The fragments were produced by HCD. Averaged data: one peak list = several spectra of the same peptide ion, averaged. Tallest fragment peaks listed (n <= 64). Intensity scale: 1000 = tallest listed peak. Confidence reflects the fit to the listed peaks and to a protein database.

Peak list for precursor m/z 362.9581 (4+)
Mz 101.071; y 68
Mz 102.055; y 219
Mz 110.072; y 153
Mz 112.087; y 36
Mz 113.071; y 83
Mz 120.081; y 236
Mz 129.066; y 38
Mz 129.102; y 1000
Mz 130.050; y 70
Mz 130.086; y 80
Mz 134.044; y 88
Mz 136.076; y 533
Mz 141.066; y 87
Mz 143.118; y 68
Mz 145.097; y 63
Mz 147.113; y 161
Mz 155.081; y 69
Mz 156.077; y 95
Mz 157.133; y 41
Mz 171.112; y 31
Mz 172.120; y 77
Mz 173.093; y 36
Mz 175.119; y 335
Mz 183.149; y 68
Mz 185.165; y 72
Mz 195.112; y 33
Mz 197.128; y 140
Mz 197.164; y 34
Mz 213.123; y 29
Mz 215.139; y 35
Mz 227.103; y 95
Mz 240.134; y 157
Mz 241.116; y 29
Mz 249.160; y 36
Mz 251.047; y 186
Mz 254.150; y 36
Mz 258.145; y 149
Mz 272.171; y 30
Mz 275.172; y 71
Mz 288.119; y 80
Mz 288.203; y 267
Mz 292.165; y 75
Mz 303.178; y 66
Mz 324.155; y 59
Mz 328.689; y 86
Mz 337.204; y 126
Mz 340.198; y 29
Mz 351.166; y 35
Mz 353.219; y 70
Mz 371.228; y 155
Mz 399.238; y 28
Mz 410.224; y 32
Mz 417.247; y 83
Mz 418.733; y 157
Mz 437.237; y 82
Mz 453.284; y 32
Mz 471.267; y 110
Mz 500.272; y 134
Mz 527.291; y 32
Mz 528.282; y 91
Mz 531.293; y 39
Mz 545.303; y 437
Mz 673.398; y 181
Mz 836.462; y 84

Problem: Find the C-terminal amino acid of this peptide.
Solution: Arginine [R].

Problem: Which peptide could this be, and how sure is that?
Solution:
1) KEIEIYKQELR - 0.99

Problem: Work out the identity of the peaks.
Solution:
mz,ion
101.071,imm(Q)
102.055,imm(E)
112.087,imm(R-NH3)
136.076,imm(Y)
175.119,y1
240.134,b2-H2O
241.116,b2-NH3
258.145,b2
288.203,y2
292.165,int(YK)
328.689,y5-NH3(2+)
337.204,y5(2+)
353.219,b3-H2O
371.228,b3
399.238,y3-H2O
410.224,y6-NH3(2+)
417.247,y3
418.733,y6(2+)
500.272,b4
527.291,y4-H2O
528.282,y4-NH3
545.303,y4
673.398,y5
836.462,y6

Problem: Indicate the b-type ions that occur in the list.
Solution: b2, b3 and b4.